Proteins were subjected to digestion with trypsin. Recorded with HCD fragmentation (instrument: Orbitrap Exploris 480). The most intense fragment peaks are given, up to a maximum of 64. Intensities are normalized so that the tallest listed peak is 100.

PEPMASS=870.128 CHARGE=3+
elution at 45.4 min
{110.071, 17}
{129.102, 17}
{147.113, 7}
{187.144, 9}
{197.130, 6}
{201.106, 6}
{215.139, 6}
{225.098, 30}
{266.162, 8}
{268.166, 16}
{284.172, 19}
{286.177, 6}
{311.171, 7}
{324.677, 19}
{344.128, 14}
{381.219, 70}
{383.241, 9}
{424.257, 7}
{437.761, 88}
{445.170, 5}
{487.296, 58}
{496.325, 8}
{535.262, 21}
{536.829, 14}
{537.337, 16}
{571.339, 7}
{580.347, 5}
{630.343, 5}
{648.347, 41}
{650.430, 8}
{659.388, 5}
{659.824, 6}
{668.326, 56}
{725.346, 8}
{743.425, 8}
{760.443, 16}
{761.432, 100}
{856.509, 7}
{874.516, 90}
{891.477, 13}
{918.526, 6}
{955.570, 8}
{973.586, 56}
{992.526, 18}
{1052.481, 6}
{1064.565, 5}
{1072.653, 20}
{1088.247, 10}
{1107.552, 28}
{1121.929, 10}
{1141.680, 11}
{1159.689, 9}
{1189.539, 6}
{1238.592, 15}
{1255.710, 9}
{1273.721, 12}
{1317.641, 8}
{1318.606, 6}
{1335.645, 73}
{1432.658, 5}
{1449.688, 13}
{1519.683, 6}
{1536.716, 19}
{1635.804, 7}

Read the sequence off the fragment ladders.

Since the precursor at m/z 870.128 has charge 3+, its neutral mass is 2607.362 Da.

y ladder as read from the C-terminus, with water plus a proton (19.018) as the base:
y1 147.113: +128.095 = K
y2 284.172: +137.059 = H
y3 383.241: +99.069 = V
y4 496.325: +113.084 = L/I
y5 659.388: +163.063 = Y
y6 760.443: +101.055 = T
y7 891.477: +131.034 = M
y8 992.526: +101.049 = T
y9 1107.552: +115.026 = D
y10 1238.592: +131.040 = M
y11 1335.645: +97.053 = P
y12 1449.688: +114.043 = N
y13 1536.716: +87.028 = S
y14 1635.804: +99.088 = V
Gap between the last y ion and the whole peptide (MH+): 972.57 = a stretch that the mass alone does not identify

b ladder as read from the N-terminus, with a proton (1.007) as the base:
b2 225.098: +224.091 = a gap that fits H + S (order open)
b(n) 535.262: +310.164 = a stretch that the mass alone does not identify
b(n) 648.347: +113.085 = L/I
b(n) 761.432: +113.085 = L/I
b(n) 874.516: +113.084 = L/I
b(n) 973.586: +99.070 = V
b(n) 1072.653: +99.067 = V
b(n) 1159.689: +87.036 = S
b(n) 1273.721: +114.032 = N

Result: (224.091 Da)(310.164 Da)LLLVVSNPMDTMTYLVHK, incomplete where a mass is shown. Each L may be isoleucine.

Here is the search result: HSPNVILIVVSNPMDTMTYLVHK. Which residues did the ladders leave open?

224.091 = HS (calculated 224.091)
310.164 = PNV (calculated 310.164)
The peptide's calculated mass is 2607.355 Da.

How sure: near certain
Marked peaks: 110.071 (imm(H)), 129.102 (y1-H2O), 147.113 (y1), 225.098 (b2), 266.162 (y2-H2O), 268.166 (int(VVS-H2O)), 284.172 (y2), 286.177 (int(VVS)), 311.171 (int(PNV)), 324.677 (b6^2+), 344.128 (int(PMD)), 381.219 (b7^2+), 383.241 (y3), 424.257 (int(PNVI)), 437.761 (b8^2+), 487.296 (b9^2+), 496.325 (y4), 535.262 (b5), 536.829 (b10^2+), 537.337 (int(PNVIL)), 571.339 (b11-H2O^2+), 580.347 (b11^2+), 630.343 (b6-H2O), 648.347 (b6), 659.388 (y5), 668.326 (y11^2+), 725.346 (y12^2+), 743.425 (b7-H2O), 760.443 (y6), 761.432 (b7), 856.509 (b8-H2O), 874.516 (b8), 891.477 (y7), 955.570 (b9-H2O), 973.586 (b9), 992.526 (y8), 1072.653 (b10), 1107.552 (y9), 1141.680 (b11-H2O), 1159.689 (b11), 1238.592 (y10), 1255.710 (b12-H2O), 1273.721 (b12), 1317.641 (y11-H2O), 1335.645 (y11), 1432.658 (y12-NH3), 1449.688 (y12), 1519.683 (y13-NH3), 1536.716 (y13), 1635.804 (y14)